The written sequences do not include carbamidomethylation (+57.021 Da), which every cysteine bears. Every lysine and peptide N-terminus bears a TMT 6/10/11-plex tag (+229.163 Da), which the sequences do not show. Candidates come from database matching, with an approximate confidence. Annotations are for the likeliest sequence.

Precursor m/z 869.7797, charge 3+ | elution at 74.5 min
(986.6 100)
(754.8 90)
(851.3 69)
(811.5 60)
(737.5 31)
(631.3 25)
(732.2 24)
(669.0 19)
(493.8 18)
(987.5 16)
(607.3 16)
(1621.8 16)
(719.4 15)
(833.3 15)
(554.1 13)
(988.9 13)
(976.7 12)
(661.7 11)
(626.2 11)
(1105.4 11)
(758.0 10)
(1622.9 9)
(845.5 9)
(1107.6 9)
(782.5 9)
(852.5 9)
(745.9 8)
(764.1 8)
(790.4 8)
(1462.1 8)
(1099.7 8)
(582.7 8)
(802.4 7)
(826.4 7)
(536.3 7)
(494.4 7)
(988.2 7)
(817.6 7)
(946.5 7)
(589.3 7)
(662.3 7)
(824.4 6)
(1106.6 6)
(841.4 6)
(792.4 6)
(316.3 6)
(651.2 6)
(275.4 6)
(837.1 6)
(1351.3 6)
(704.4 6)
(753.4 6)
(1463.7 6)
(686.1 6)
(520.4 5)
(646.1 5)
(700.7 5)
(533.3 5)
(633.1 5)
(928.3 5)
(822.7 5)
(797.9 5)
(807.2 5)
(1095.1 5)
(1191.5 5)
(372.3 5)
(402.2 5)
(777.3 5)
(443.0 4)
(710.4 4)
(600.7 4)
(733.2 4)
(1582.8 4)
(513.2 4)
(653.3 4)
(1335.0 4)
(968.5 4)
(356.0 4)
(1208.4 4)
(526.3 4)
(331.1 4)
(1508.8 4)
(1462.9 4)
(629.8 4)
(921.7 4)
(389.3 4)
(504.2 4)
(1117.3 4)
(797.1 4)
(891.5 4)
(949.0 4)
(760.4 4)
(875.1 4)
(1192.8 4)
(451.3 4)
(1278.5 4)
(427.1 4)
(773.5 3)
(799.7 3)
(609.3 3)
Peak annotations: 631.3 -> y4 | 760.4 -> y5 | 986.6 -> y7 | 493.8 -> y7++ | 1099.7 -> y8 | 988.2 -> y17++ | 845.5 -> b6 | 976.7 -> b7 | 1107.6 -> b8 | 626.2 -> b10++ | 661.7 -> b11++ | 719.4 -> b12++ | 1508.8 -> b13 | 754.8 -> b13++ | 1621.8 -> b14 | 811.5 -> b14++ | 988.9 -> b17++ | 968.5 -> y7-H2O | 745.9 -> b13-H2O++ | 851.3 -> b15-H2O++ | 704.4 -> a5 | 987.5 -> y7 iso1 | 1622.9 -> b14 iso1
Peptide candidates:
- NGMTVLMMGSADALPEEPSAK (0.90)
Mods: only the fixed ones
Molecular formula: C105[13C]8H189N25[15N]2O36S3
Calculated monoisotopic mass: 2606.3160 Da
Mass error: +0.5 ppm
Intensity explained: 51%
Cleavages seen: 11 of 20
Source protein: Ubiquitin carboxyl-terminal hydrolase 14 (Usp14, Q9JMA1)
Taxon: Mus musculus
Residues the ladder does not order: N1-T4, V5-L6, G9-S10, P15-E16, P18-K21

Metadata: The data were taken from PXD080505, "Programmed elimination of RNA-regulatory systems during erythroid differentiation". The study covers Homo sapiens and Mus musculus. The study asks how the CTLH (GID) ubiquitin ligase complex, directed by YPEL5, eliminates RNA-regulatory proteins during late erythropoiesis. These runs are the 12 basic reversed-phase fractions of one TMT-multiplexed proteomics experiment on sorted blood reticulocytes, apparently comparing mice deficient in UBE2H or MAEA (CTLH pathway components) with controls. Sample details: material: sorted blood reticulocytes; method: TMT multiplexed, SPS-MS3 with FAIMS; fraction: BPRP fraction 08. Peptides were generated by digestion with trypsin. Method used for fragmentation: CID. Fragment tolerance: 0.5 m/z.